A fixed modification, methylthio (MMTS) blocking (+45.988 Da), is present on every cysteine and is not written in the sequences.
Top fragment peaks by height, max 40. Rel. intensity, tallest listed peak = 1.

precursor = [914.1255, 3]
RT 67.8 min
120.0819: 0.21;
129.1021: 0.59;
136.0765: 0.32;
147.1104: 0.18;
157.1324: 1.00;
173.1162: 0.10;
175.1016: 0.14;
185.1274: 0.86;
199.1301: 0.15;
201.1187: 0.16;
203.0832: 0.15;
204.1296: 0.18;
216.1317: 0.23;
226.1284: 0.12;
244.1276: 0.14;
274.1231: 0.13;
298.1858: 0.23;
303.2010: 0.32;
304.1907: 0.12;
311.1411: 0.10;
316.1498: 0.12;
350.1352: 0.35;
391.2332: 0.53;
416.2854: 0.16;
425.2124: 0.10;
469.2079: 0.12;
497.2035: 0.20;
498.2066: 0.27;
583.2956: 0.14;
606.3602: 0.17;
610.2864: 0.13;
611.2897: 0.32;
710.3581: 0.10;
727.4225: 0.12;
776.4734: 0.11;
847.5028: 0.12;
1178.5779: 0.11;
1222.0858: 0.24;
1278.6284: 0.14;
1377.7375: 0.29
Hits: {"AIISDFEEQDSKPTSSSAAAVSKPFK": 0.90}
Modified residues: none
Formula: C120H190N30O43
Theoretical neutral mass: 2739.3603 Da
Share of listed intensity explained: 54%
Bond coverage: 9 of 25
Taxon: Solanum tuberosum
Observed mass: 2739.355 Da
Peak assignments:
mz,ion
157.1324,a2
185.1274,b2
129.1021,y1-H2O
391.2332,y3
350.1352,int(SDF)
1377.7375,y14
1222.0858,y23++
120.0819,immonium F
147.1104,y1
606.3602,y5
1278.6284,y24++
316.1498,int(ISD)
847.5028,y8
776.4734,y7
1178.5779,y22++

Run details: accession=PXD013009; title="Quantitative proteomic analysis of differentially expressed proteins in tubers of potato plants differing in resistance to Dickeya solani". The specimen is from Solanum tuberosum. Experimental condition: material: tuber tissue. Proteolysis was carried out with trypsin. Measured on Q Exactive.